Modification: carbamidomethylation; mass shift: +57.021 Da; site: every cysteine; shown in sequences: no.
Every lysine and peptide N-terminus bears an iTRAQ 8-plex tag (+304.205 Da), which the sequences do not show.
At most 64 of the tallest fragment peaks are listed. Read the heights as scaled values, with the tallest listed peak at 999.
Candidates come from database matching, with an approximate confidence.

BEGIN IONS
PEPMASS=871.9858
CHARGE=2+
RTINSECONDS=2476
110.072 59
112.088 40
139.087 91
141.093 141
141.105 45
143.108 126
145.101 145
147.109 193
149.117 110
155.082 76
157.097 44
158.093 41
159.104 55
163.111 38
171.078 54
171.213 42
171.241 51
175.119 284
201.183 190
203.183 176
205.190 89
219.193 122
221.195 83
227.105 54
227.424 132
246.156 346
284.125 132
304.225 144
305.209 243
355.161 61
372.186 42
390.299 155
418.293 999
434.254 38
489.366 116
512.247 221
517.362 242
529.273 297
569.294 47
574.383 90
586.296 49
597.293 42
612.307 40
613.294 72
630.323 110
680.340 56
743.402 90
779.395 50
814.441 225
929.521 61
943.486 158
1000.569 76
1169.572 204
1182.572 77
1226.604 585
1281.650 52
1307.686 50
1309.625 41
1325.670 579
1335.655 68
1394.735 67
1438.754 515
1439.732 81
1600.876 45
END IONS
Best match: LVGPEEALTPGEAR - near certain, 99%
Formula: C69[13C]7H127N20[15N]O25 | Monoisotopic mass: 1741.9517 Da | Bond coverage: 10 of 13 | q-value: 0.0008 | Neutral mass: 1741.957 Da | Order not fixed by the main ion series: P4-E5, P10-E12
Fragment matches: 175.12 (y1), 246.16 (y2), 529.27 (y5), 630.32 (y6), 743.40 (y7), 814.44 (y8), 943.49 (y9), 1169.57 (y11), 1226.60 (y12), 1325.67 (y13), 418.29 (b1), 517.36 (b2), 574.38 (b3), 929.52 (b6), 1000.57 (b7), 158.09 (y1-NH3), 512.25 (y5-NH3), 612.31 (y6-H2O), 613.29 (y6-NH3), 390.30 (a1), 489.37 (a2), 155.08 (internal-GP), 157.10 (internal-VG), 227.11 (internal-PE), 284.13 (internal-GPE), 355.16 (internal-PGEA), 112.09 (imm R-NH3)

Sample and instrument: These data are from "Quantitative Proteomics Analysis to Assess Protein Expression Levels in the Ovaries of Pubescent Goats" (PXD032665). The sample comes from Capra hircus. Recorded for this sample: strain: Anhui white goat; material: ovary; itraq mix: prepubertal and pubertal ovaries. The enzyme used for digestion was trypsin. For these measurements the instrument was Q Exactive HF.